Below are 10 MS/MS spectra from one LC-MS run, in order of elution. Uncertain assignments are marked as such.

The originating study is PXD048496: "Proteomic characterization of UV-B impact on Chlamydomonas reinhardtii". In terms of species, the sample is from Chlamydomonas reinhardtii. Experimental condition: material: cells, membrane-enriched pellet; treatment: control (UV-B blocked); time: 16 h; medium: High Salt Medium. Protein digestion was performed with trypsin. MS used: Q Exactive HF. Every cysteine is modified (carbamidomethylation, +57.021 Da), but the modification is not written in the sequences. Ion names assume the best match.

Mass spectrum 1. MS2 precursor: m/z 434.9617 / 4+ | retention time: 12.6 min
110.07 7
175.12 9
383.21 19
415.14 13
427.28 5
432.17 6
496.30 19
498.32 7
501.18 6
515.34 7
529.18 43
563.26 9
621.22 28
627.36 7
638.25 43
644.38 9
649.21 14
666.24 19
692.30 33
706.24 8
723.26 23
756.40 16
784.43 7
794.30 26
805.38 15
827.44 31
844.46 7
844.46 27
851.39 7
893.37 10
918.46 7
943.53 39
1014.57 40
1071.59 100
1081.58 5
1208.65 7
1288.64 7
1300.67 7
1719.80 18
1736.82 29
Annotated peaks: 175.12 (y1 +R), 515.34 (y4 +ALR), 644.38 (y5 +E), 844.46 (y7 +AE), 943.53 (y8 +V), 1014.57 (y9 +A), 1071.59 (y10 +G), 1208.65 (y11 +H), 432.17 (b3 +CRD), 529.18 (b4 +N(-17.03)), 666.24 (b5 +H), 723.26 (b6 +G), 794.30 (b7 +A), 893.37 (b8 +V), 427.28 (y3-NH3), 498.32 (y4-NH3), 627.36 (y5-NH3), 756.40 (y6-NH3), 827.44 (y7-NH3), 1288.64 (y12-NH3), 415.14 (b3-NH3), 649.21 (b5-NH3), 706.24 (b6-NH3), 501.18 (a4), 638.25 (a5), 1736.82 (parent), 110.07 (immonium H)
Shortlist:
1. CRDN(-17.03)HGAVAEEALRR (0.90)
Modifications: ammonia loss on N4
Formula: C69H113N27O24S
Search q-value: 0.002

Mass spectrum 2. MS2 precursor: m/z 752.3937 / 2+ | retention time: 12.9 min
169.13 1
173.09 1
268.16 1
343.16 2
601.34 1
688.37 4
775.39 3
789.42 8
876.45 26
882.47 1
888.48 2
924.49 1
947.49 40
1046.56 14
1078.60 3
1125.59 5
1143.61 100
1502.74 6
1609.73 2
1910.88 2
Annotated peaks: 601.34 (y6), 688.37 (y7 +S), 789.42 (y8 +T), 876.45 (y9 +S), 947.49 (y10 +A), 1046.56 (y11 +V), 1143.61 (y12 +P), 173.09 (b2 +AT), 1125.59 (y12-H2O), 343.16 (b4-H2O), 268.16 (PVA internal)
Shortlist:
1. ATSTPVASTSNAGAIR (0.99)
Modifications: none
Formula: C61H106N20O24
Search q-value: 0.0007

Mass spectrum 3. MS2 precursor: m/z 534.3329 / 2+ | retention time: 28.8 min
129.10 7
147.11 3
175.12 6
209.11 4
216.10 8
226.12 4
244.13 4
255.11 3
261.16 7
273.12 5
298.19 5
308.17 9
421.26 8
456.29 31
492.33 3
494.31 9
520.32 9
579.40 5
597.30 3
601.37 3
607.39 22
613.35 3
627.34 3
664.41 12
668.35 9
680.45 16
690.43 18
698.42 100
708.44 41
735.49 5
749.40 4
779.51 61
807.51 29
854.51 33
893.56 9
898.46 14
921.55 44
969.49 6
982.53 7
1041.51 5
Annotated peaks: 147.11 (y1 +K), 261.16 (y2 +N), 298.19 (b2 +(+27.99)-IR), 494.31 (b4 +PV), 607.39 (b5 +L), 708.44 (b6 +T), 807.51 (b7 +V), 921.55 (b8 +N), 129.10 (y1-H2O), 244.13 (y2-NH3), 690.43 (b6-H2O), 579.40 (a5), 680.45 (a6), 779.51 (a7), 893.56 (a8)
Shortlist:
1. (+27.99)-IRPVLTVNK (0.65)
2. other (0.35)

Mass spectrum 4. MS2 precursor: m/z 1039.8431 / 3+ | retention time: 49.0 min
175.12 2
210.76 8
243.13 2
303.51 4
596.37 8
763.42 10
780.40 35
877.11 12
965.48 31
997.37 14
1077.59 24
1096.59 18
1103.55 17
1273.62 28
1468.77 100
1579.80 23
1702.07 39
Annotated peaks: 175.12 (y1 +R), 243.13 (y3²⁺ +YF), 780.40 (y6 +PPT), 965.48 (y8 +GQ), 1468.77 (y13), 1579.80 (y14-NH3)
Shortlist:
1. ESAENSSTQLNVIM(+15.99)QPVVAHGQPPTYFR via the M+1 peak (0.60)
2. other (0.40)

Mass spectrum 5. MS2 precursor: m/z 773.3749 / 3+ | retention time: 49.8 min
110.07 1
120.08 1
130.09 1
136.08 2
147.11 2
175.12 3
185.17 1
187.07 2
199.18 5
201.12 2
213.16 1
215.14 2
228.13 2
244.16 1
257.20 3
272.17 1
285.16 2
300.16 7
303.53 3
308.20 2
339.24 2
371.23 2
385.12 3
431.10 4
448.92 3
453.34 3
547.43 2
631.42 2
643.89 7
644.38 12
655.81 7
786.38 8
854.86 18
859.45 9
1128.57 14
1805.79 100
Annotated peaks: 175.12 (y1 +R), 272.17 (y2 +P), 854.86 (y16²⁺), 1805.79 (y17 +P), 187.07 (b2 +GE), 300.16 (b3 +L), 185.17 (LV-CO internal), 213.16 (LV internal), 308.20 (LPP internal), 110.07 (immonium H)
Shortlist:
1. GELVLPPIAEADDEAEDSGHPR via the M+1 peak (0.80)
2. other (0.20)

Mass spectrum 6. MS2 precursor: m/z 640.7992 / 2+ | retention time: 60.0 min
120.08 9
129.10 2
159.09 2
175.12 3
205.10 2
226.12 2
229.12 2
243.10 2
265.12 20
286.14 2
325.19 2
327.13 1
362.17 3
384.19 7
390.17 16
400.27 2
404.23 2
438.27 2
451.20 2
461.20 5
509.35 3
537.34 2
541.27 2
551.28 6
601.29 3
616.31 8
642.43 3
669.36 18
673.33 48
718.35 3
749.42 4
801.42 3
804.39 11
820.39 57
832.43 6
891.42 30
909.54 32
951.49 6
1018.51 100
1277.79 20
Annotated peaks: 175.12 (y1 +R), 616.31 (y6), 673.33 (y7 +G), 820.39 (y8 +F), 243.10 (b2 +(+27.99)-DV), 390.17 (b3 +F), 461.20 (b4 +A), 384.19 (y3-NH3), 541.27 (y5-H2O), 362.17 (a3), 205.10 (FG internal), 120.08 (immonium F)
Shortlist:
1. (+27.99)-DVFAFGGSAPER (0.90)
Modifications: formylation on the N-terminus
Formula: C57H81N15O19
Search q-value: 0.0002

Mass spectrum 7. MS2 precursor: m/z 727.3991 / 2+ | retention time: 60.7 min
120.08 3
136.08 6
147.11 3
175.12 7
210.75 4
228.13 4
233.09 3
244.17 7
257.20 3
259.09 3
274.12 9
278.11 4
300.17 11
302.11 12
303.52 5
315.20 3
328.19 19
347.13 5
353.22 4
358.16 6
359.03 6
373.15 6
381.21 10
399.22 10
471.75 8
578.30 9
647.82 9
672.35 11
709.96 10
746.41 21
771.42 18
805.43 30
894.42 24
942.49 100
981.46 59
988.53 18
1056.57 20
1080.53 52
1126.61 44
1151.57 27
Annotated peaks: 175.12 (y1 +R), 578.30 (y5), 805.43 (y7 +NI), 942.49 (y8 +H), 471.75 (y8²⁺), 1126.61 (y10 +AI), 328.19 (b3 +(+27.99)-SVL), 399.22 (b4 +A), 381.21 (b4-H2O), 120.08 (immonium F)
Shortlist:
1. (+27.99)-SVLAIHNIAFQGR (0.80)
2. other (0.20)

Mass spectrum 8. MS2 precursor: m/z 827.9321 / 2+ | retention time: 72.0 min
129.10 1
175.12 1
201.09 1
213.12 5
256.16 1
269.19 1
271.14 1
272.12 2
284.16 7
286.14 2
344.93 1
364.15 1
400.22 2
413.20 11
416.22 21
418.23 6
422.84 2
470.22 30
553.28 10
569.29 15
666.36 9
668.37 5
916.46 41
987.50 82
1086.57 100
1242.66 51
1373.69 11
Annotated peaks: 175.12 (y1 +R), 416.22 (y4 +PGS), 553.28 (y5 +H), 916.46 (y8 +SYI), 987.50 (y9 +A), 1086.57 (y10 +V), 1242.66 (y12 +GV), 213.12 (b2 +(+27.99)-IA), 284.16 (b3 +A), 413.20 (b4 +E), 470.22 (b5 +G), 569.29 (b6 +V), 668.37 (b7 +V), 256.16 (a3), 201.09 (AE internal), 272.12 (AAE internal), 286.14 (EGV internal)
Shortlist:
1. (+27.99)-IAAEGVVASYIHPGSR (0.90)
Modifications: formylation on the N-terminus
Formula: C73H115N21O23
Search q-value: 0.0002

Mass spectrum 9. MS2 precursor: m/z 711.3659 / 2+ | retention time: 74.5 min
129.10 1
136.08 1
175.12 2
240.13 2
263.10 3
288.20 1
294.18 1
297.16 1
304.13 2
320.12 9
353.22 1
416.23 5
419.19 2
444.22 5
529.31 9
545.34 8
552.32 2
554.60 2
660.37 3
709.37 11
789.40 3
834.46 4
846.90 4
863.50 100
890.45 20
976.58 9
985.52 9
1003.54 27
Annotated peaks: 175.12 (y1 +R), 288.20 (y2 +L), 545.34 (y5 +GIS), 660.37 (y6 +D), 789.40 (y7 +E), 890.45 (y8 +T), 1003.54 (y9 +L), 263.10 (b2 +(+27.99)-AY), 320.12 (b3 +G), 419.19 (b4 +V), 985.52 (y9-H2O), 136.08 (immonium Y)
Shortlist:
1. (+27.99)-AYGVLTEDGISLR (0.85)
2. other (0.15)
Modifications: formylation on the N-terminus
Formula: C62H100N16O22
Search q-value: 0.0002

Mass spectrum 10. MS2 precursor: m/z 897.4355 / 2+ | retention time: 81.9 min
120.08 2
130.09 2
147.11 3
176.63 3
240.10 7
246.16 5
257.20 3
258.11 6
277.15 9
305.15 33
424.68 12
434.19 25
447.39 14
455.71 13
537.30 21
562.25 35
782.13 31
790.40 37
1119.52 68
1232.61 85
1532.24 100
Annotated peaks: 147.11 (y1 +K), 1119.52 (y9), 1232.61 (y10 +L), 305.15 (b2 +(+27.99)-YI), 434.19 (b3 +E), 562.25 (b4 +Q), 130.09 (y1-NH3), 277.15 (a2), 258.11 (EQ internal)
Shortlist:
1. (+27.99)-YIEQLVDADEKWEK (0.40)
2. other (0.60)